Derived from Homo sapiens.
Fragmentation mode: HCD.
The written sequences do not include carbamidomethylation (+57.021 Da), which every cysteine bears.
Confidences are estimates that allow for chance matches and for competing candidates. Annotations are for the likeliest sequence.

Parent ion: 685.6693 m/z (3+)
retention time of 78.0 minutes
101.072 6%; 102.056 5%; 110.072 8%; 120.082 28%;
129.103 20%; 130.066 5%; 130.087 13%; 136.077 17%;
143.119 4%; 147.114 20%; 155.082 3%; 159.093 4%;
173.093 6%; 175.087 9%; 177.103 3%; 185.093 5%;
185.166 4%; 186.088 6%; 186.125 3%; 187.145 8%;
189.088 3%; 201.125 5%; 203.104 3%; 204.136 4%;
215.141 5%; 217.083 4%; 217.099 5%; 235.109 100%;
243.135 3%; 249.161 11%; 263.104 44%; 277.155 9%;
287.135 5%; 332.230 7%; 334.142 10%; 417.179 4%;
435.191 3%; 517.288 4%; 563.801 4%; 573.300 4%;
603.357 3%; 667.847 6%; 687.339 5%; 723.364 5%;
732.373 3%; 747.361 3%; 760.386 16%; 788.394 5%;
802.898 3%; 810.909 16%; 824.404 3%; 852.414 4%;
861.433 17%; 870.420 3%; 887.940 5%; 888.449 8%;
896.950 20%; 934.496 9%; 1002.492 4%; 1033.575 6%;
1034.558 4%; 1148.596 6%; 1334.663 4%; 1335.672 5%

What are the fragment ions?
235.109	a2
263.104	b2
120.082	immonium F
129.103	y1-H2O
896.950	y16++
147.114	y1
861.433	y15++
810.909	y14++
760.386	y13++
130.087	y1-NH3
334.142	b3
934.496	y8
888.449	y16-H2O++ iso1
332.230	y3
667.847	y11++
101.072	immonium Q
1148.596	y10
1033.575	y9
186.088	int GQ
173.093	int AT
287.135	int TGQ
185.093	int TT-H2O
1335.672	y11 iso1
201.125	int VT
723.364	y12-NH3++
102.056	immonium E
887.940	y16-H2O++
517.288	y9++
159.093	immonium W
1334.663	y11
417.179	b4-H2O
155.082	int AT-H2O
603.357	y5
186.125	int GK
435.191	b4
203.104	int TT

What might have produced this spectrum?
DFATTGQWDVTTERDGKK
Confidence: 99%
Not ruled out: -

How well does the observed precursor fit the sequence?
Taking 685.6641 as the calculated m/z, the error equals +7.6 ppm.

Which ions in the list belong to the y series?
y1, y3, y5, y8, y9, y10, y11, y13, y14, y15 and y16.

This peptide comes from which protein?
Flavin-containing monooxygenase 3 (FMO3, P31513), residues 118 to 135.